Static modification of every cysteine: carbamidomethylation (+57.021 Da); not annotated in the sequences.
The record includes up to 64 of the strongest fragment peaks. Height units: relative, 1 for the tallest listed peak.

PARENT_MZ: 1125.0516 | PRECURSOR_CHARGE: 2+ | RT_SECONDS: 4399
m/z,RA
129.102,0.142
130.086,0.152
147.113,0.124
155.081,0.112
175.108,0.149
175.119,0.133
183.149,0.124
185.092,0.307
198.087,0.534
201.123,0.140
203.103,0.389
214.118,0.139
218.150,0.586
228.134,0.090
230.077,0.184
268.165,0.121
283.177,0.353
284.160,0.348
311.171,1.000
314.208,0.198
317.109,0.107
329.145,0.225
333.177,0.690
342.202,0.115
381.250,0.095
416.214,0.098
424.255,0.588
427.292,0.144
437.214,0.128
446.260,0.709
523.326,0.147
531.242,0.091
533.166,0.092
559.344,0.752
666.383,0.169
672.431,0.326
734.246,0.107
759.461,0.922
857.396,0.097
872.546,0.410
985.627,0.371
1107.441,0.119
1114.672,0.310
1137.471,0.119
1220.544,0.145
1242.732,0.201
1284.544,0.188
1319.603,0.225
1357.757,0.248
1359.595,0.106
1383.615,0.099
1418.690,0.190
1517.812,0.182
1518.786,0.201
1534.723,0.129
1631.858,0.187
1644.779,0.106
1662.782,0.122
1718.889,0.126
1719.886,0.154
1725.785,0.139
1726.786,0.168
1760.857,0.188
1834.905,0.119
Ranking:
#1 TTVNDSNCDQELLSLLLDAK | 99%
PTMs: only the fixed ones
Formula: C93H157N25O37S
Share of listed intensity explained: 56%
Bonds covered: 15 of 19
From protein: NBAS subunit of NRZ tethering complex (NBAS, A2RRP1)
Observed mass: 2248.089 Da
Order not fixed by the main ion series: V3-N4, S6-C8
Fragment ions: 129.102 (y1-H2O), 130.086 (y1-NH3), 147.113 (y1), 175.108 (a2), 185.092 (b2-H2O), 201.123 (y2-NH3), 203.103 (b2), 214.118 (internal-VN), 218.150 (y2), 230.077 (internal-ND), 284.160 (b3-H2O), 314.208 (internal-LLS), 317.109 (internal-NDS), 329.145 (internal-VND), 333.177 (y3), 342.202 (internal-LLD), 416.214 (b4), 427.292 (internal-LLSL), 446.260 (y4), 531.242 (b5), 533.166 (internal-CDQE), 559.344 (y5), 672.431 (y6), 759.461 (y7), 872.546 (y8), 985.627 (y9), 1114.672 (y10), 1242.732 (y11), 1357.757 (y12)

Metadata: Species: Homo sapiens. Sample conditions: clinical group: histologically normal; time: adult; material: monocytes; extract: basic reversed-phase peptide fractionation; method: basic reversed-phase fractionation, LTQ Orbitrap Elite; fraction: 15. Fragmentation was done with HCD.